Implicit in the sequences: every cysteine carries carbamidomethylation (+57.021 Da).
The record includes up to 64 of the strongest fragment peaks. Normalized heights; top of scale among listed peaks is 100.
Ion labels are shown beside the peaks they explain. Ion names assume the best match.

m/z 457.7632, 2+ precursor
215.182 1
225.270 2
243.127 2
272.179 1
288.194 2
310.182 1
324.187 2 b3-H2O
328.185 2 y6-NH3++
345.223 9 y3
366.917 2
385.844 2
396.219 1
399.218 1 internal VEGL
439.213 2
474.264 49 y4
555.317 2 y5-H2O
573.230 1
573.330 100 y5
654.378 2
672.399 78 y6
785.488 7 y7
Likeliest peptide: ELVVEGLR 0.99
Matched intensity: 93%
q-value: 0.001
Source protein: Rab GDP dissociation inhibitor (PDIGIT_LOCUS10676, A0A9W4XN06)
Organism: Periconia digitata
Termini: one end was not made by the enzyme
Stretches of unproven order: G6-R8

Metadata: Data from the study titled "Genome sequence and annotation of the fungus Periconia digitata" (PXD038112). Derived from Periconia digitata. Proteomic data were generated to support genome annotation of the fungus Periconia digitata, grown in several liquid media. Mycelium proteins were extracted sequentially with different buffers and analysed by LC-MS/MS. Sample details: strain: Y3 (CNCM I-4278); material: mycelium. Proteins were cut into peptides with trypsin. For these measurements the instrument was timsTOF Pro.